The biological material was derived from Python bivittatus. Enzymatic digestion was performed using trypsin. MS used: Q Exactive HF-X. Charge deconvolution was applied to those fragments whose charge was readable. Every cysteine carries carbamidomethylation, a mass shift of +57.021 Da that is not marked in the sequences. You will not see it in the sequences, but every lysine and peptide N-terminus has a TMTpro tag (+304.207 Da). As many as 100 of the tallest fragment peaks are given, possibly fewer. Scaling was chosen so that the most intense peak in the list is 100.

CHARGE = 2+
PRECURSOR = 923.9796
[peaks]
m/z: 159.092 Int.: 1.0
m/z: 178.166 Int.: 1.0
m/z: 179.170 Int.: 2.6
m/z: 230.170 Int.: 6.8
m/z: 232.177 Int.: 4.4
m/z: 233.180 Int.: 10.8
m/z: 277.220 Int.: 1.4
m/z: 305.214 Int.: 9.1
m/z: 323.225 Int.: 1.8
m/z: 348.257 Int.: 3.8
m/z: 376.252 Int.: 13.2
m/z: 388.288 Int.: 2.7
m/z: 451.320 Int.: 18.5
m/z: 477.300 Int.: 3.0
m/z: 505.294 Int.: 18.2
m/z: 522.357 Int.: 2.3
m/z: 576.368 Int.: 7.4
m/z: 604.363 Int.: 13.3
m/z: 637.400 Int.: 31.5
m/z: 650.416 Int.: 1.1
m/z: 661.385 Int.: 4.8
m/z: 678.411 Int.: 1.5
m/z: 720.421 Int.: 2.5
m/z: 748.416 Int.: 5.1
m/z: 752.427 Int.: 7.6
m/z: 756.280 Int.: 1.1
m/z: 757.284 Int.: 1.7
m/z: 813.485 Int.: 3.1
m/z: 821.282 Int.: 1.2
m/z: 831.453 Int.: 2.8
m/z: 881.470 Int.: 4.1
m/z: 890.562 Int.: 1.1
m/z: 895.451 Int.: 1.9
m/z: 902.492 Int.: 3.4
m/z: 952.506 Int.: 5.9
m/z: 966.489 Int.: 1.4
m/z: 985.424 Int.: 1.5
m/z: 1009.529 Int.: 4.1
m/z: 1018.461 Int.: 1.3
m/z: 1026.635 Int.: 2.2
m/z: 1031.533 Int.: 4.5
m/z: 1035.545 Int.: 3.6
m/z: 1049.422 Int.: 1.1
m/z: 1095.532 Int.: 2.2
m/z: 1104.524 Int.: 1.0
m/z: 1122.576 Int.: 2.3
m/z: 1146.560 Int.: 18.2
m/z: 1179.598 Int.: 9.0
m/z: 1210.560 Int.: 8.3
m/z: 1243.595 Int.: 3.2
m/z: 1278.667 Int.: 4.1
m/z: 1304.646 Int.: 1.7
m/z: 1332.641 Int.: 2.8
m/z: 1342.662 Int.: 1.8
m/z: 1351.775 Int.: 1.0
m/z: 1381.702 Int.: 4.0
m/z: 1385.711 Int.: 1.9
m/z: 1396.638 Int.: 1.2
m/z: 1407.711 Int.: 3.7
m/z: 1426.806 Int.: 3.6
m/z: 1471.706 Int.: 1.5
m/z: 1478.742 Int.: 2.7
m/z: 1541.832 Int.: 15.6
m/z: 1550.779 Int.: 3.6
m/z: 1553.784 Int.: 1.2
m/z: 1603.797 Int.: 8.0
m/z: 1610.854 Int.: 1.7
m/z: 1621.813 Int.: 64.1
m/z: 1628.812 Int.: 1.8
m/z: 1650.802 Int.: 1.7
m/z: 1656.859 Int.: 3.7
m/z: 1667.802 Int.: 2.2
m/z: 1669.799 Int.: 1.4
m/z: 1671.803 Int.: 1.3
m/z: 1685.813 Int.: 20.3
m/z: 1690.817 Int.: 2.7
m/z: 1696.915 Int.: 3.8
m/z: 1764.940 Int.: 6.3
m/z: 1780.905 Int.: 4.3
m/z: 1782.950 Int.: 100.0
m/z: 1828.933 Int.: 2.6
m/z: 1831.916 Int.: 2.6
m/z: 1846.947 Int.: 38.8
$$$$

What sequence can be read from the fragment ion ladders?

The precursor appears at m/z 923.9796 with charge 2+; its neutral mass is 1845.945 Da.

y-ion ladder, read starting at the C-terminus, from H2O plus a proton (19.018):
y1 451.320: +432.302 = K(+304.21)
y2 637.400: +186.080 = W
y3 752.427: +115.027 = D
y4 881.470: +129.043 = E
y5 952.506: +71.036 = A
y? 1243.595: +291.089 = a gap, perhaps C(+57.02) + M
y? 1342.662: +99.067 = V
y? 1471.706: +129.044 = E
Last y ion to MH+: 375.25 = A with the terminal +304.21

b ladder as read from the N-terminus, with a proton (1.007) as the base:
b1 376.252: +375.245 = A with the terminal +304.21
b2 505.294: +129.042 = E
b3 604.363: +99.069 = V
b4 661.385: +57.022 = G
b5 748.416: +87.031 = S
b6 895.451: +147.035 = M(+15.99)
b7 966.489: +71.038 = A
b8 1095.532: +129.043 = E
b9 1210.560: +115.028 = D
b10 1396.638: +186.078 = W
Going from the last b ion to the whole peptide (MH+ minus water): 432.30 = K(+304.21)

So the match is AEVGSM[+15.9949]AEDWK, and its mass works out to 1845.943 Da.

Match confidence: secure
Ions assigned:
451.320	y1
637.400	y2
752.427	y3
881.470	y4
952.506	y5
1243.595	y8
1342.662	y9
1471.706	y10
376.252	b1
505.294	b2
604.363	b3
661.385	b4
748.416	b5
895.451	b6
966.489	b7
1095.532	b8
1210.560	b9
1396.638	b10
1035.545	y6-CH4SO
1122.576	y7-CH4SO
1179.598	y8-CH4SO
1278.667	y9-CH4SO
1407.711	y10-CH4SO
831.453	b6-CH4SO
902.492	b7-CH4SO
1031.533	b8-CH4SO
1146.560	b9-CH4SO
1332.641	b10-CH4SO
348.257	a1
477.300	a2
576.368	a3
720.421	a5
1846.947	precursor
159.092	imm. W
305.214	tag ion